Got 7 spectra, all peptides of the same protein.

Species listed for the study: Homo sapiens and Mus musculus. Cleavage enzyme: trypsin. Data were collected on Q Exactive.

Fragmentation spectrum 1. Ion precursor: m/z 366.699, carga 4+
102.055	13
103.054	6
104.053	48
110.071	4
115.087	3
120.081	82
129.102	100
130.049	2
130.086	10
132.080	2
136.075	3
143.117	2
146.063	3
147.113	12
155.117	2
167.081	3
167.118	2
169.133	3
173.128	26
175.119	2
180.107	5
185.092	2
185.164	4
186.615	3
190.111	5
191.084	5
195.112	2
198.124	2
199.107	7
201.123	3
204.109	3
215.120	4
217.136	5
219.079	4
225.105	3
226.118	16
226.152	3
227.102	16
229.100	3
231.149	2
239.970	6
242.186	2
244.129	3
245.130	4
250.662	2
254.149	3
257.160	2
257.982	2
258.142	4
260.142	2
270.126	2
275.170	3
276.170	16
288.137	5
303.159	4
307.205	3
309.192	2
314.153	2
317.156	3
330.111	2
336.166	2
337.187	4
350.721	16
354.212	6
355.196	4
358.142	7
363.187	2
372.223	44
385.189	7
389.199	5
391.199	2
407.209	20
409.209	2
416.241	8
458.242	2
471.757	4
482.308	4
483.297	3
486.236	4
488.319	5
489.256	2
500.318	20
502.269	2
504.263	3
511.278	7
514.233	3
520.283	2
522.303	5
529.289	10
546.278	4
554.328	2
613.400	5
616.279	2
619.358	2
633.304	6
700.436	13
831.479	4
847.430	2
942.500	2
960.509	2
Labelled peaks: 147.11 is y1; 275.17 is y2; 372.22 is y3; 186.62 is y3(2+); 500.32 is y4; 250.66 is y4(2+); 613.40 is y5; 307.21 is y5(2+); 700.44 is y6; 350.72 is y6(2+); 831.48 is y7; 416.24 is y7(2+); 960.51 is y8; 529.29 is y9(2+); 276.17 is b2; 407.21 is b3; 204.11 is b3(2+); 504.26 is b4; 633.30 is b5; 317.16 is b5(2+); 129.10 is y1-H2O; 130.09 is y1-NH3; 257.16 is y2-H2O; 258.14 is y2-NH3; 354.21 is y3-H2O; 355.20 is y3-NH3; 482.31 is y4-H2O; 483.30 is y4-NH3; 942.50 is y8-H2O; 471.76 is y8-H2O(2+); 520.28 is y9-H2O(2+); 389.20 is b3-H2O; 616.28 is b5-NH3; 173.13 is internal-SI-CO; 191.08 is internal-MS-CO; 198.12 is internal-PQ-CO; 199.11 is internal-PE-CO; 201.12 is internal-SI; 219.08 is internal-MS; 226.12 is internal-PQ; 227.10 is internal-PE; 229.10 is internal-MP; 242.19 is internal-IK; 260.14 is internal-KM; 358.14 is internal-MPE; 486.24 is internal-KMPE; 102.06 is Imm-E; 104.05 is Imm-M; 120.08 is Imm-F
Rank 1: FKMPEMSIKPQK, 0.99

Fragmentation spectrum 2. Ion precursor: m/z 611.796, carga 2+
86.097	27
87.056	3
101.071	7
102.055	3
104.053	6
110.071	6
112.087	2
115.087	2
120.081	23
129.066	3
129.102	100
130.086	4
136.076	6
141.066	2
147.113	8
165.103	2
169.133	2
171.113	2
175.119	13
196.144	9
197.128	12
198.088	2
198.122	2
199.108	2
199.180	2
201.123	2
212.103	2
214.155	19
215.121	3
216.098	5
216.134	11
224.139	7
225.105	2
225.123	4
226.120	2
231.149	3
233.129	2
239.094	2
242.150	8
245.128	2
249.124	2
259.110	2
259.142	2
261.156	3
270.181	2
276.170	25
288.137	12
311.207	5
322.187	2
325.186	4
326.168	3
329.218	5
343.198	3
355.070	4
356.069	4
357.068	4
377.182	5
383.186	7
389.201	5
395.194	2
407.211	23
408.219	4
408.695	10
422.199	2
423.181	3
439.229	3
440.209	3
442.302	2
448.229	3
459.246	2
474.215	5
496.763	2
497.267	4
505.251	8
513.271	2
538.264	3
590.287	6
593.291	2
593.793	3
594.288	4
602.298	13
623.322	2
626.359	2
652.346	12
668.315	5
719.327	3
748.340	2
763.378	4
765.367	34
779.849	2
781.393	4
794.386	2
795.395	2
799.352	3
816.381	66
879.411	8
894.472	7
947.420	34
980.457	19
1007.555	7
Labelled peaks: 175.12 is y1; 322.19 is y2; 459.25 is y3; 590.29 is y4; 719.33 is y5; 816.38 is y6; 408.70 is y6(2+); 947.42 is y7; 474.22 is y7(2+); 538.26 is y8(2+); 276.17 is b2; 407.21 is b3; 799.35 is y6-NH3; 259.14 is b2-NH3; 389.20 is b3-H2O; 102.06 is Imm-E; 104.05 is Imm-M; 110.07 is Imm-H; 112.09 is Imm-R-NH3; 120.08 is Imm-F
Rank 1: FKMPEMHFR, 0.99

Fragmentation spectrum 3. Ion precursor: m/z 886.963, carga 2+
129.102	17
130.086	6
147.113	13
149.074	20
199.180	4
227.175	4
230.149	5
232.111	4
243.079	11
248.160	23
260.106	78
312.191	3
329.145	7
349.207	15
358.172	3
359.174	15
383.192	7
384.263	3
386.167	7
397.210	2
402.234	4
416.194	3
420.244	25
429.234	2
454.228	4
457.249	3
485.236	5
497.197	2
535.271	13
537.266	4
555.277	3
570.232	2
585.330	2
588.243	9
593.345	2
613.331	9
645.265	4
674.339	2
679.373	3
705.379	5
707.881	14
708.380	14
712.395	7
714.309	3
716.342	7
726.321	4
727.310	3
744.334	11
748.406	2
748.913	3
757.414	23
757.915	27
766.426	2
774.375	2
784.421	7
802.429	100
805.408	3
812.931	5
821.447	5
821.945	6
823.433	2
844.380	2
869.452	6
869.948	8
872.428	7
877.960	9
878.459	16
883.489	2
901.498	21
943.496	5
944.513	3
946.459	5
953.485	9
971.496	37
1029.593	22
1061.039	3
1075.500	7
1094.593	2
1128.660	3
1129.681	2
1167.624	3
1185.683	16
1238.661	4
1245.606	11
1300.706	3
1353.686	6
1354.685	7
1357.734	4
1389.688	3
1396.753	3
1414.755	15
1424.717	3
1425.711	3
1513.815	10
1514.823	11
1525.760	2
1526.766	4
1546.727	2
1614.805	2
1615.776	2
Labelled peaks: 147.11 is y1; 248.16 is y2; 349.21 is y3; 420.24 is y4; 535.27 is y5; 705.38 is y7; 802.43 is y8; 901.50 is y9; 1029.59 is y10; 1128.66 is y11; 1185.68 is y12; 593.35 is y12(2+); 1300.71 is y13; 1357.73 is y14; 679.37 is y14(2+); 1414.76 is y15; 707.88 is y15(2+); 1513.82 is y16; 757.41 is y16(2+); 821.45 is y17(2+); 260.11 is b2; 359.17 is b3; 416.19 is b4; 588.24 is b6; 645.27 is b7; 744.33 is b8; 872.43 is b9; 971.50 is b10; 1238.66 is b13; 1353.69 is b14; 1424.72 is b15; 1525.76 is b16; 129.10 is y1-H2O; 130.09 is y1-NH3; 230.15 is y2-H2O; 402.23 is y4-H2O; 784.42 is y8-H2O; 883.49 is y9-H2O; 1396.75 is y15-H2O; 748.41 is y16-H2O(2+); 812.93 is y17-NH3(2+); 243.08 is b2-NH3; 570.23 is b6-H2O; 726.32 is b8-H2O; 727.31 is b8-NH3; 953.49 is b10-H2O; 232.11 is a2; 716.34 is a8; 943.50 is a10; 877.96 is prec-H2O(2+); 329.15 is internal-VGGD; 383.19 is internal-PGID; 384.26 is internal-GVKV; 454.23 is internal-PGIDA; 555.28 is internal-PGIDAT; 708.38 is y15(2+) 13C; 748.91 is y16-H2O(2+) 13C; 757.92 is y16(2+) 13C; 821.95 is y17(2+) 13C; 878.46 is prec-H2O(2+) 13C; 1354.69 is b14 13C; 1425.71 is b15 13C; 1514.82 is y16 13C; 1526.77 is b16 13C
Rank 1: MQVGGDGVKVPGIDATTK, 0.99

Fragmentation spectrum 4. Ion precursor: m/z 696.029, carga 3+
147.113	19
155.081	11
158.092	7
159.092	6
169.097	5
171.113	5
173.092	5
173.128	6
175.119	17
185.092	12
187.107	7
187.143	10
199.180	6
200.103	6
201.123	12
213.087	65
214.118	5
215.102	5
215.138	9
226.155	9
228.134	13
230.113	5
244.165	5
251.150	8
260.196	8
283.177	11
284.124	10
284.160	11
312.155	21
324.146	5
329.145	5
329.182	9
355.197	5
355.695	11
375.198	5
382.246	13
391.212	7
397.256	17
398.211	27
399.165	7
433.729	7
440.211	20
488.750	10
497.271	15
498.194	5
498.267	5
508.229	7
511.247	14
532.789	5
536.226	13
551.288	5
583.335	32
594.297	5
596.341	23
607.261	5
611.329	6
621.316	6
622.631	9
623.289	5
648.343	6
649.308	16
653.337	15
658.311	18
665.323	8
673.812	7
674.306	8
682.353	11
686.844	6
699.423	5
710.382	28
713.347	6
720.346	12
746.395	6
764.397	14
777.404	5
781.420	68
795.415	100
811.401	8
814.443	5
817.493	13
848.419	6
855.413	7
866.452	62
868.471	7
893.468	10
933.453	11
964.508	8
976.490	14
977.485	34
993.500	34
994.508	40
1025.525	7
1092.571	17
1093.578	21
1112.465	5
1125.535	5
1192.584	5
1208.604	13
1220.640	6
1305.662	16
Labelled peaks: 147.11 is y1; 260.20 is y2; 397.26 is y3; 583.34 is y4; 795.42 is y6; 398.21 is y6(2+); 866.45 is y7; 433.73 is y7(2+); 994.51 is y8; 1093.58 is y9; 1208.60 is y10; 1305.66 is y11; 653.34 is y11(2+); 155.08 is b2; 283.18 is b3; 382.25 is b4; 497.27 is b5; 596.34 is b6; 710.38 is b7; 355.70 is b7(2+); 781.42 is b8; 391.21 is b8(2+); 993.50 is b10; 1092.57 is b11; 777.40 is y6-H2O; 977.49 is y8-NH3; 764.40 is b8-NH3; 169.10 is internal-AP; 185.09 is internal-PD-CO; 187.11 is internal-VD-CO; 200.10 is internal-QA; 213.09 is internal-PD; 214.12 is internal-VN; 215.10 is internal-VD; 226.16 is internal-PK; 228.13 is internal-VQ; 251.15 is internal-HL; 284.12 is internal-APD; 312.16 is internal-PDV; 324.15 is internal-WH; 329.15 is internal-DVN; 399.17 is internal-PDW; 440.21 is internal-PDVQ; 511.25 is internal-PDVQA; 536.23 is internal-PDWH; 649.31 is internal-PDWHL; 159.09 is Imm-W
Rank 1: GPKVDVNAPDVQAPDWHLK, 0.99

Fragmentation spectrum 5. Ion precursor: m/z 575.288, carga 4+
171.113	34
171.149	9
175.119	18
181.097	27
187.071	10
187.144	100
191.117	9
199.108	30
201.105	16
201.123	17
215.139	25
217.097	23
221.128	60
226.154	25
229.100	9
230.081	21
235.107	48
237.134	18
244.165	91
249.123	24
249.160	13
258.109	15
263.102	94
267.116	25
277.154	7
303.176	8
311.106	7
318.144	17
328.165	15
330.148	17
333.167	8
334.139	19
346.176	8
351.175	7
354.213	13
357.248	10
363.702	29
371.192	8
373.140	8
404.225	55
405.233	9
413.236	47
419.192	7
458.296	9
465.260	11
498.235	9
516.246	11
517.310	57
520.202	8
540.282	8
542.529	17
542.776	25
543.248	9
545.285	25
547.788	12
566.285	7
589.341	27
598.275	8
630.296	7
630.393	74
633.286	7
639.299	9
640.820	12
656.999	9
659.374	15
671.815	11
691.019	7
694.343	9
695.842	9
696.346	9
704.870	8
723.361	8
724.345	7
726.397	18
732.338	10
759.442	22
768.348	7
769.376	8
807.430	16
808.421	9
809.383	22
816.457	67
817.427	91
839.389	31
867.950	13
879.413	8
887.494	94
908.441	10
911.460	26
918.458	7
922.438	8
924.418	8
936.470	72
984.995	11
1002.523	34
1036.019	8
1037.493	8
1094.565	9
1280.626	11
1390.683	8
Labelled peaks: 244.17 is y2; 357.25 is y3; 458.30 is y4; 589.34 is y5; 726.40 is y6; 363.70 is y6(2+); 413.24 is y7(2+); 1094.57 is y10; 547.79 is y10(2+); 1280.63 is y12; 640.82 is y12(2+); 704.87 is y13(2+); 817.43 is y16(2+); 545.29 is y16(3+); 867.95 is y17(2+); 911.46 is y18(2+); 985.00 is y19(2+); 657.00 is y19(3+); 542.53 is y21(4+); 229.10 is b2; 330.15 is b3; 226.15 is y2-H2O; 404.23 is y7-H2O(2+); 696.35 is y13-NH3(2+); 808.42 is y16-H2O(2+); 201.11 is a2; 328.17 is internal-PTF-H2O; 346.18 is internal-PTF; 354.21 is internal-PGAK; 542.78 is y21(4+) 13C
Rank 1: MPTFSTPGAKGEGPDVHMTLPK, 0.99
Another precursor seems to contribute: FDAGELITQR [z=2] - 175.12 is y1; 263.10 is b2; 303.18 is y2; 334.14 is b3; 517.31 is y4; 520.20 is b5; 630.39 is y5; 633.29 is b6; 816.46 is y7; 887.49 is y8; 1002.52 is y9

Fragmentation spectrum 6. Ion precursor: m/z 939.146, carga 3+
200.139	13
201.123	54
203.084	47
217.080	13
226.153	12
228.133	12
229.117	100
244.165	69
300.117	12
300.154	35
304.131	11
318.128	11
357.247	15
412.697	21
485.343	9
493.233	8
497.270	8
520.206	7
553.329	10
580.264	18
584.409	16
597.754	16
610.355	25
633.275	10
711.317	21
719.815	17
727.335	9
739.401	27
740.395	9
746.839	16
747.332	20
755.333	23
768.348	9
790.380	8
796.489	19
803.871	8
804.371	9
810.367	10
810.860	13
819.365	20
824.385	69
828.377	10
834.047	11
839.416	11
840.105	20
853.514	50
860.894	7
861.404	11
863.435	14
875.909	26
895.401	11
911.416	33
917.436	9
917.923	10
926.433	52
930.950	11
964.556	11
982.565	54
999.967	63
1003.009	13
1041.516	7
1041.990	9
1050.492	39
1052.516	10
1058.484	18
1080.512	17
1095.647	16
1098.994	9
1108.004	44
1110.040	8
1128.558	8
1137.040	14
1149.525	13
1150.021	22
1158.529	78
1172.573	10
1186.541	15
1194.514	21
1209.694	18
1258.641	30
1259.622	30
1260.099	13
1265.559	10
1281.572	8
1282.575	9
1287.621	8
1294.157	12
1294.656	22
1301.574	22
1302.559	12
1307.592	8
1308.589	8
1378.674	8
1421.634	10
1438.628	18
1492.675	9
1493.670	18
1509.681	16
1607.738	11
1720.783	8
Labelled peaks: 244.17 is y2; 357.25 is y3; 485.34 is y4; 584.41 is y5; 796.49 is y7; 853.51 is y8; 982.57 is y9; 1095.65 is y10; 1209.69 is y11; 1003.01 is y18(2+); 1110.04 is y20(2+); 1258.64 is y23(2+); 1294.16 is y24(2+); 229.12 is b2; 300.15 is b3; 1281.57 is b12; 1493.67 is b14; 747.33 is b14(2+); 803.87 is b15(2+); 1720.78 is b16; 860.89 is b16(2+); 917.44 is b17(2+); 226.15 is y2-H2O; 964.56 is y9-H2O; 1050.49 is b20-NH3(2+); 1108.00 is b21-NH3(2+); 201.12 is a2; 300.12 is internal-DSP; 553.33 is internal-PDVKI; 804.37 is b15(2+) 13C; 1282.58 is b12 13C; 1294.66 is y24(2+) 13C
Rank 1: VEAPSLDVHMDSPDINIEGPDVKIPK, 0.99

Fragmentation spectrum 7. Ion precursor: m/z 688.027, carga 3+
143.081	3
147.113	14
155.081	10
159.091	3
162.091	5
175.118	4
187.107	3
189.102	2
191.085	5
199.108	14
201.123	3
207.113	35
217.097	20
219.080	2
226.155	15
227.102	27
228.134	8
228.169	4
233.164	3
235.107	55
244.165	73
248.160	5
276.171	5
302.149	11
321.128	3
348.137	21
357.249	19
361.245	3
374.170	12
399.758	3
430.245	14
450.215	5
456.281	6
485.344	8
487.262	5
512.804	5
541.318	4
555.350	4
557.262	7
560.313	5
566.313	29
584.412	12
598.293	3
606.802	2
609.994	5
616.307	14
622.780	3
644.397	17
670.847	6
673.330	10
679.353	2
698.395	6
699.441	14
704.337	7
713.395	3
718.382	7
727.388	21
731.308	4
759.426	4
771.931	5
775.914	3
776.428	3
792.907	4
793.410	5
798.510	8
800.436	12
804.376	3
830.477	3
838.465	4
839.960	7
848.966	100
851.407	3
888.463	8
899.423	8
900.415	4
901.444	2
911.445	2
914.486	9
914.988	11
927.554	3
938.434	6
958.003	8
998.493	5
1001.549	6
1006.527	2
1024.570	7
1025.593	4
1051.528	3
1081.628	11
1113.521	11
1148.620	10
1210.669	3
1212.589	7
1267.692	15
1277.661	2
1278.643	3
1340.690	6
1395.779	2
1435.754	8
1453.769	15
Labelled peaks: 147.11 is y1; 244.17 is y2; 357.25 is y3; 485.34 is y4; 584.41 is y5; 699.44 is y6; 798.51 is y7; 399.76 is y7(2+); 927.55 is y8; 512.80 is y9(2+); 1081.63 is y10; 541.32 is y10(2+); 1210.67 is y11; 1267.69 is y12; 1395.78 is y13; 698.40 is y13(2+); 771.93 is y14(2+); 800.44 is y15(2+); 848.97 is y16(2+); 566.31 is y16(3+); 914.49 is y17(2+); 609.99 is y17(3+); 958.00 is y18(2+); 235.11 is b2; 226.16 is y2-H2O; 839.96 is y16-H2O(2+); 217.10 is b2-H2O; 348.14 is b3-H2O; 901.44 is b17-NH3(2+); 207.11 is a2; 155.08 is internal-PG; 191.09 is internal-SM-CO; 199.11 is internal-PE-CO; 219.08 is internal-SM; 227.10 is internal-PE; 228.17 is internal-VK; 276.17 is internal-FK; 302.15 is internal-PGF; 430.25 is internal-PGFK; 456.28 is internal-DVKL; 487.26 is internal-PGFKG; 616.31 is internal-PGFKGE; 914.99 is y17(2+) 13C
Rank 1: FSMPGFKGEGPEVDVKLPK, 0.99

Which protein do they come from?
Neuroblast differentiation-associated protein AHNAK (AHNAK, Q09666, Homo sapiens).